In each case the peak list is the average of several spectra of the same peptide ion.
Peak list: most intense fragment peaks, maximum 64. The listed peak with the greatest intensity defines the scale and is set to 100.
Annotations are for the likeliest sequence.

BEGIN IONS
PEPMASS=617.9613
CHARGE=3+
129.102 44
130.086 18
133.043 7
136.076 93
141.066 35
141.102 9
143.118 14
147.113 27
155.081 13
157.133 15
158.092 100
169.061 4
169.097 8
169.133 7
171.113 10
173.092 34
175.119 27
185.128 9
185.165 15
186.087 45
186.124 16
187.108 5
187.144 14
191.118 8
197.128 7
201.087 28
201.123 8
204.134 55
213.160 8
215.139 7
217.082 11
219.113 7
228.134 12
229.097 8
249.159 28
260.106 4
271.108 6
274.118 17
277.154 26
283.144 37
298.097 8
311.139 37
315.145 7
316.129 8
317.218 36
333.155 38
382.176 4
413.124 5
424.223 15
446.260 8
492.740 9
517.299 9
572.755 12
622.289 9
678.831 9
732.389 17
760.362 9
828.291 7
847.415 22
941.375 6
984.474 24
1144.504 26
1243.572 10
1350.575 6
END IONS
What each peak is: y1 (147.113) | y2 (204.134) | y3 (317.218) | y4 (446.260) | y5 (517.299) | y7 (732.389) | y8 (847.415) | y9 (984.474) | y9++ (492.740) | y10 (1144.504) | y10++ (572.755) | y11 (1243.572) | y11++ (622.289) | y12++ (678.831) | y13++ (760.362) | b2 (186.087) | b3 (333.155) | y1-H2O (129.102) | y1-NH3 (130.086) | y2-H2O (186.124) | y2-NH3 (187.108) | b2-NH3 (169.061) | b3-H2O (315.145) | b3-NH3 (316.129) | a2 (158.092) | internal LG-CO (143.118) | internal LG (171.113) | internal AE-CO (173.092) | internal LV-CO (185.165) | internal AF-CO (191.118) | internal AE (201.087) | internal LV (213.160) | internal AF (219.113) | internal YL-CO (249.159) | internal VC(cam) (260.106) | internal YL (277.154) | internal FY-CO (283.144) | internal C(cam)H (298.097) | internal FY (311.139) | internal AFY (382.176) | internal C(cam)HD (413.124) | internal FYL (424.223) | imm C(cam) (133.043) | imm Y (136.076)
Leading candidate: NAFYLVC(cam)HDSQAELGK
Confidence: 0.99
Mods: carbamidomethylation on C7 | Formula: C81H122N22O26S | Explained intensity: 80% | Bond coverage: 13 of 15 | Organism: Escherichia coli

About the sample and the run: Taxonomy: Escherichia coli. The fragments were produced by HCD.